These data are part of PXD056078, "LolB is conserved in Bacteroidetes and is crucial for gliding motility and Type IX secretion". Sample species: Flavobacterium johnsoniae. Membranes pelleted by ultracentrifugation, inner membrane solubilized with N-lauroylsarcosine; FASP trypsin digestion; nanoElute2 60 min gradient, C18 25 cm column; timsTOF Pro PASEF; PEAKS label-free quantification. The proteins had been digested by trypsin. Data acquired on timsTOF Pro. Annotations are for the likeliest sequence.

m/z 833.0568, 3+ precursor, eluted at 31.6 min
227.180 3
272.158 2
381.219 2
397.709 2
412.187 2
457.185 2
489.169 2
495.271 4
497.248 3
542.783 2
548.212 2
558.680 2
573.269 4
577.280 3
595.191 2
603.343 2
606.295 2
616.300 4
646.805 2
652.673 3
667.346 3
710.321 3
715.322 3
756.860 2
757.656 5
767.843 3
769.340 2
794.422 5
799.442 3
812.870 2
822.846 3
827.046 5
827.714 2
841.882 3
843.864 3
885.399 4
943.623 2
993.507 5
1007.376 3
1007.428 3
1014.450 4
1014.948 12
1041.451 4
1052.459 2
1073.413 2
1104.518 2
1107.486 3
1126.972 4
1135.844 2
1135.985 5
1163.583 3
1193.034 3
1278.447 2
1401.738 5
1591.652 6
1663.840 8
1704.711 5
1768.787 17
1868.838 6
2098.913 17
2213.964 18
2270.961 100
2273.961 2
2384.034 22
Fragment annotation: 381.219 (b4-H2O), 397.709 (y7^2), 495.271 (y4), 577.280 (y10^2), 606.295 (y5-H2O), 710.321 (y12^2), 757.656 (y20^3), 767.843 (y13^2), 794.422 (y7), 827.046 (prec-H2O^3), 843.864 (b15-NH3^2), 993.507 (y9), 1014.450 (y17^2), 1041.451 (b19-H2O^2), 1107.486 (b20^2), 1126.972 (y20-H2O^2), 1135.985 (y20^2), 1768.787 (y15), 2098.913 (y18), 2213.964 (b20), 2270.961 (y20), 2384.034 (y21)
Top hit: LLGDAC[Carbamidomethyl]VSFDEHC[Carbamidomethyl]AQGIEPNHK (fairly high)
Modified residues: carbamidomethylation on C6 and carbamidomethylation on C13
Formula: C105H161N31O36S2
Mass error: +13.0 ppm
Bonds covered: 12 of 21
Precursor neutral mass: 2496.149 Da